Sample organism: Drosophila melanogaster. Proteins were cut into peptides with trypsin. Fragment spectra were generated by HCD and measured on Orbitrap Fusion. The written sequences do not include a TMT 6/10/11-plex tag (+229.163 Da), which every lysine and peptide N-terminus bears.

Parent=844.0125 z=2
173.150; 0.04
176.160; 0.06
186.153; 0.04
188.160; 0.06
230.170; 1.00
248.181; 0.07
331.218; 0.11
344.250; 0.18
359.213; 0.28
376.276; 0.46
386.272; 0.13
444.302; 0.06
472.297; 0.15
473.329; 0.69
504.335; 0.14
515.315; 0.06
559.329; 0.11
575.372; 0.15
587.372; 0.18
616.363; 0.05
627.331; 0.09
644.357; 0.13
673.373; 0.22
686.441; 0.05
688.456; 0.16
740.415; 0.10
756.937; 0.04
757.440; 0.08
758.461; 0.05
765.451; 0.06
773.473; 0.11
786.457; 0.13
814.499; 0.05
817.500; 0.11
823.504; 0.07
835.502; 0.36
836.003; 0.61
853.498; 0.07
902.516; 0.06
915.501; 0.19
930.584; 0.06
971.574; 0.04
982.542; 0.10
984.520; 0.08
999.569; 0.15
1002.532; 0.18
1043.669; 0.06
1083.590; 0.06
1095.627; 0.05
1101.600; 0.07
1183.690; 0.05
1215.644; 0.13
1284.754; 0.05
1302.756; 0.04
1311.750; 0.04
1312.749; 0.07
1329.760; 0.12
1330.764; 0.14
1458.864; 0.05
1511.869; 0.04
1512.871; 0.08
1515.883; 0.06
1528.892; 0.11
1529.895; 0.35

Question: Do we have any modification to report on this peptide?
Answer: No, none.

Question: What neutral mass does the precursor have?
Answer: Take the m/z, subtract 1.00728, multiply what remains by 2, and you get 1686.010 Da.

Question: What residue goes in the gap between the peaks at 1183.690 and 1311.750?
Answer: The observed gap, 128.060, agrees with the residue mass of glutamine (Q), 128.059.

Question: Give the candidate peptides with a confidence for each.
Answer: REELIELAQK
Conf.: near certain, 99%
Not ruled out: n/a

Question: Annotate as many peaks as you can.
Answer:
m/z 230.170: whole tag
m/z 376.276: y1
m/z 386.272: b1
m/z 504.335: y2
m/z 515.315: b2
m/z 575.372: y3
m/z 616.363: a3
m/z 627.331: b3-NH3
m/z 644.357: b3
m/z 688.456: y4
m/z 740.415: b4-NH3
m/z 757.440: b4
m/z 817.500: y5
m/z 835.502: p-NH3++
m/z 836.003: p-NH3++ 13C
m/z 853.498: b5-NH3
m/z 930.584: y6
m/z 971.574: a6
m/z 982.542: b6-NH3
m/z 999.569: b6
m/z 1043.669: y7
m/z 1095.627: b7-NH3
m/z 1183.690: b8
m/z 1311.750: b9

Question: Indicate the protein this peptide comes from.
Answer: Short-chain dehydrogenase/reductase 3 (Ldsdh1, Q8SWZ9), residues 119 to 128.

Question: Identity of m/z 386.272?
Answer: The signal at m/z 386.272 is annotated b1: the first residue (R), charge 1+.